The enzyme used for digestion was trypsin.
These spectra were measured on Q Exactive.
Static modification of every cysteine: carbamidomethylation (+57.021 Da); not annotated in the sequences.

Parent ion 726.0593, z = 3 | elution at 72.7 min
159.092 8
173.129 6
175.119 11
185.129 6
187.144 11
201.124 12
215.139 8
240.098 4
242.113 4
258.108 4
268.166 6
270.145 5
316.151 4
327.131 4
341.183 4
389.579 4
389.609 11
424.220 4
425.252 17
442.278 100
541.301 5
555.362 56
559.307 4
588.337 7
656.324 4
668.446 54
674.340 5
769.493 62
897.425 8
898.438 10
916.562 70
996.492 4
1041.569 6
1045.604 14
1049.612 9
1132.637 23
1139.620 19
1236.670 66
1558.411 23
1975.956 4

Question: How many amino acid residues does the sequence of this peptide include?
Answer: Number of residues: 20.

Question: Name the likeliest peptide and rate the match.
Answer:
- LSSATVDLEQSEFTLLPGIR (good)

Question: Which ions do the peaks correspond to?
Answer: 175.119 [y1]; 442.278 [y4]; 555.362 [y5]; 668.446 [y6]; 769.493 [y7]; 916.562 [y8]; 1045.604 [y9]; 1132.637 [y10]; 201.124 [b2]; 559.307 [b6]; 674.340 [b7]; 425.252 [y4-NH3]; 270.145 [b3-H2O]; 341.183 [b4-H2O]; 541.301 [b6-H2O]; 656.324 [b7-H2O]; 173.129 [a2]; 187.144 [TL-CO internal]; 215.139 [TL internal]; 240.098 [EQ-H2O internal]; 258.108 [EQ internal]; 268.166 [LPG internal]; 316.151 [TVD internal]

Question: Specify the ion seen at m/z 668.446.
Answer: Identity of m/z 668.446: y6 - the last 6 residues (LLPGIR), charge 1+.

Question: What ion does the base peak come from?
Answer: The peak at m/z 442.278 is y4: the last 4 residues (PGIR), charge 1+.